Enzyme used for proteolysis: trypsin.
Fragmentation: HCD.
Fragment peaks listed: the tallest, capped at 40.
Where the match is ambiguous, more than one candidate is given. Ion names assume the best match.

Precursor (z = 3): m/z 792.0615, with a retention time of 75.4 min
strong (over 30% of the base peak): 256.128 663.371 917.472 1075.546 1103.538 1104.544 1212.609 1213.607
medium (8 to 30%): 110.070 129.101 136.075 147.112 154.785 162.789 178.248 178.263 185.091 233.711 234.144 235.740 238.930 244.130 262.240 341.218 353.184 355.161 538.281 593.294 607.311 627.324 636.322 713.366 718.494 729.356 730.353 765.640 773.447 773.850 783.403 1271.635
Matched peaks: 129.10 (y1-H2O); 147.11 (y1); 234.14 (y2); 355.16 (internal PEQ); 593.29 (y5); 627.32 (y11-H2O 2+); 636.32 (y11 2+); 729.36 (b13 2+); 917.47 (y8); 1103.54 (b10); 1104.54 (b10 isotope); 1271.64 (y11)
Sequence: KREFEEGGGLPEQPLNPDFSK
Match probability: 90%
Alternative assignments: none close
Formula: C105H160N28O35
Theoretical neutral mass: 2373.1601 Da
Precursor mass error: +1.1 ppm
Intensity explained: 32%
Cleavages seen: 5 of 20
Precursor neutral mass: 2373.163 Da
Residues whose order the peaks leave open: K1-L10, P11-Q13, P14-N16, P17-F19